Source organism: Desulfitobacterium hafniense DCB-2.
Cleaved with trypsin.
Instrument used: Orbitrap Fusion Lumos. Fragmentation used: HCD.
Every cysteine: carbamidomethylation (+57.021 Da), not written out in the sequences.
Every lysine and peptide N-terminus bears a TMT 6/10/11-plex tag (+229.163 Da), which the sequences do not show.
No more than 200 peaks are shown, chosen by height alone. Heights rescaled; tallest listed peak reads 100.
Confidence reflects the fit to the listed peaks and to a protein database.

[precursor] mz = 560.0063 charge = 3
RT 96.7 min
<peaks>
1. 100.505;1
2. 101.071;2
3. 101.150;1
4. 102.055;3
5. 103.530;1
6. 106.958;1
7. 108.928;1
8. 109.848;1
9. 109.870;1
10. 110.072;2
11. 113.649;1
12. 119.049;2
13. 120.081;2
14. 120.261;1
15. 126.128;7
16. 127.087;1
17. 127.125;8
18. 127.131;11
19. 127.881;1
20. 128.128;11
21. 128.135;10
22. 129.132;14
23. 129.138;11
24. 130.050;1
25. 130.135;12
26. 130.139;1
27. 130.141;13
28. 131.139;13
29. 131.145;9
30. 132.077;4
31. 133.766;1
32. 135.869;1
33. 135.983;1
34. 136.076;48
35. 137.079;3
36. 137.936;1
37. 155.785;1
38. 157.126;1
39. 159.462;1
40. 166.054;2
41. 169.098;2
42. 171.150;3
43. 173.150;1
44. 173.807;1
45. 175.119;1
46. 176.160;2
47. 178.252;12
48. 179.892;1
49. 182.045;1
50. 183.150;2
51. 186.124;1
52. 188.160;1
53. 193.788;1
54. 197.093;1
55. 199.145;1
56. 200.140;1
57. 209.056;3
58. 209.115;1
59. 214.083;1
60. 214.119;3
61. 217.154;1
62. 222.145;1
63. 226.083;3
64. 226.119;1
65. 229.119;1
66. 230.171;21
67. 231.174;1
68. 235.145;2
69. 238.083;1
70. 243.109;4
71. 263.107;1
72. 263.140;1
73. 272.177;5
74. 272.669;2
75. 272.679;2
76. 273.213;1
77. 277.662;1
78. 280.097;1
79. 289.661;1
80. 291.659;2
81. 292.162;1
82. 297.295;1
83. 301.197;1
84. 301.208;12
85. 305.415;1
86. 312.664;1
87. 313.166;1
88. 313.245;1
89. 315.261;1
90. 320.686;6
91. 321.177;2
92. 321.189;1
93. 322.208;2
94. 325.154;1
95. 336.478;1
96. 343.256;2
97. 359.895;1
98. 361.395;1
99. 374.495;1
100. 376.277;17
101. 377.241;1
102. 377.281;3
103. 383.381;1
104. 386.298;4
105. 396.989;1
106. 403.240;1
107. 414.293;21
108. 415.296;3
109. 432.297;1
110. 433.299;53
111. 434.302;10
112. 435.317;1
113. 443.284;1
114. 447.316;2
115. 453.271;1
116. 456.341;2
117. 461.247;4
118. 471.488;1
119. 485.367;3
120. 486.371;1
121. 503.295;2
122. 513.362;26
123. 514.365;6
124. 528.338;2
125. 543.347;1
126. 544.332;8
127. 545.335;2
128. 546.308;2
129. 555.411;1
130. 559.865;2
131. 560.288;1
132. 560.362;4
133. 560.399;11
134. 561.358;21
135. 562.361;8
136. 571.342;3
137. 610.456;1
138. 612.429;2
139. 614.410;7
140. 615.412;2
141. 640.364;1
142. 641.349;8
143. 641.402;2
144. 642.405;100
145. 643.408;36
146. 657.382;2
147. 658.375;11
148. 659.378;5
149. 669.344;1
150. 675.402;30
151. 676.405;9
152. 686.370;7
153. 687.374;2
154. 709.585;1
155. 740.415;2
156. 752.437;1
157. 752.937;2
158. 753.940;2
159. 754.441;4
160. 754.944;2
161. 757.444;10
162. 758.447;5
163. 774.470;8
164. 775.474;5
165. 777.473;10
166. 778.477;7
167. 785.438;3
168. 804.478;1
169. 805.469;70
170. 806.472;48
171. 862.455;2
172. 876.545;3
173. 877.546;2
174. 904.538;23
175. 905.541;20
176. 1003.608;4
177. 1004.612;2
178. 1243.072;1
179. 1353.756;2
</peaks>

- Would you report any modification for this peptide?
  None to report.

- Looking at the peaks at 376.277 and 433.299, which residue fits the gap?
  Subtraction gives 57.022, which matches the residue mass of glycine (G) (57.021).

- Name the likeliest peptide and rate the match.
  ALVEYVVNQGK
Confidence: 99%

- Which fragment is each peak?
  101.071 = Imm-Q; 102.055 = Imm-E; 126.128 = tag reporter; 127.125 = tag reporter; 127.131 = tag reporter; 128.128 = tag reporter; 128.135 = tag reporter; 129.132 = tag reporter; 129.138 = tag reporter; 130.135 = tag reporter; 130.139 = tag reporter; 130.141 = tag reporter; 131.139 = tag reporter; 131.145 = tag reporter; 136.076 = Imm-Y; 137.079 = Imm-Y M+1; 171.150 = internal VV-CO; 186.124 = internal VN-CO; 199.145 = internal VV; 214.119 = internal VN; 217.154 = y2++; 229.119 = internal VE; 230.171 = whole tag; 231.174 = whole tag M+1; 235.145 = internal YV-CO; 243.109 = internal NQ; 263.140 = internal YV; 272.669 = y3-NH3++; 273.213 = a1; 301.208 = b1; 376.277 = y1; 377.281 = y1 M+1; 386.298 = a2; 414.293 = b2; 415.296 = b2 M+1; 433.299 = y2; 434.302 = y2 M+1; 485.367 = a3; 486.371 = a3 M+1; 513.362 = b3; 514.365 = b3 M+1; 543.347 = y3-H2O; 544.332 = y3-NH3; 545.335 = y3-NH3 M+1; 614.410 = a4; 615.412 = a4 M+1; 642.405 = b4; 643.408 = b4 M+1; 658.375 = y4-NH3; 659.378 = y4-NH3 M+1; 675.402 = y4; 676.405 = y4 M+1; 757.444 = y5-NH3; 758.447 = y5-NH3 M+1; 774.470 = y5; 775.474 = y5 M+1; 777.473 = a5; 778.477 = a5 M+1; 805.469 = b5; 806.472 = b5 M+1; 876.545 = a6; 877.546 = a6 M+1; 904.538 = b6; 905.541 = b6 M+1; 1003.608 = b7; 1004.612 = b7 M+1

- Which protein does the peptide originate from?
  Dihydroorotase (pyrC, B8FT12), residues 111 to 121.